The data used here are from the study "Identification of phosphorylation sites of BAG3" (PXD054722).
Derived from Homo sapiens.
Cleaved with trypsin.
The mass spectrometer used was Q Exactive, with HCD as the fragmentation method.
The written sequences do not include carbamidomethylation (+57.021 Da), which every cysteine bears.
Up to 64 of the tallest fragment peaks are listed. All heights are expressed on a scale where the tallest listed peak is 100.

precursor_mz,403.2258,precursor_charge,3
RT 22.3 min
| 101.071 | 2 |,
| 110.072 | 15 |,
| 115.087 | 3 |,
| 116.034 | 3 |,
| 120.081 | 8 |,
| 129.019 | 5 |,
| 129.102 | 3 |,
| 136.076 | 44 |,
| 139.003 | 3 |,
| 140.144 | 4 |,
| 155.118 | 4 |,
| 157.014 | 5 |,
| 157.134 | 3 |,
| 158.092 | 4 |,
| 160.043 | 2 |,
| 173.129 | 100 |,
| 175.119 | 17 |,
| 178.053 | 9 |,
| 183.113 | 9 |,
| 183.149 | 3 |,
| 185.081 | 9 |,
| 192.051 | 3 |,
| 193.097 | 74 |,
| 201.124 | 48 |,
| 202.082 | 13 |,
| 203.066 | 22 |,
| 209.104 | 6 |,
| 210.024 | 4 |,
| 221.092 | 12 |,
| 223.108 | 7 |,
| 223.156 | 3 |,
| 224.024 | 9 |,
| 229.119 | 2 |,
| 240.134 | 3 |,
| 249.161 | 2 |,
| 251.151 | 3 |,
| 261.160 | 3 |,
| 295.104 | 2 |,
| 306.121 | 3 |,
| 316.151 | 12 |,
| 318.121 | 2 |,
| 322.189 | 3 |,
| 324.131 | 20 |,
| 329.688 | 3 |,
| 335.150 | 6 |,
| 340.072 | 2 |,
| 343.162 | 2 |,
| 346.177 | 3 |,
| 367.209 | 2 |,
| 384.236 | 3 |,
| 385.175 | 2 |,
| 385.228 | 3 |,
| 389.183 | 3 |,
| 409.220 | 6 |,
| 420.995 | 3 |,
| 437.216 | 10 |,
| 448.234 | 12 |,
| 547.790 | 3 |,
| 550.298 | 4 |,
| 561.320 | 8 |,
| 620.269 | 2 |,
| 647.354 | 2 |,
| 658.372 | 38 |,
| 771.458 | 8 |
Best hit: LDAHLPLLCR
Confidence in the match: secure
Lower-ranked matches: none
Mods: only the fixed ones | Chemical formula: C53H90N16O14S | Backbone bonds with an ion: 8 of 9 | Source protein: BLOC-2 complex member HPS6 (HPS6, Q86YV9) | Protein positions: 684-693 | Species: Homo sapiens | Observed mass: 1206.656 Da | Order not shown by the fragments: A3-H4
Annotation: 110.072: immonium H; 158.092: y1-NH3; 175.119: y1; 201.124: a2; 229.119: b2; 318.121: y2-NH3; 322.189: internal AHL; 324.131: internal DAH; 329.688: y5²⁺; 335.150: y2; 409.220: a4; 437.216: b4; 448.234: y3; 547.790: y9²⁺; 550.298: b5; 561.320: y4; 647.354: b6; 658.372: y5; 771.458: y6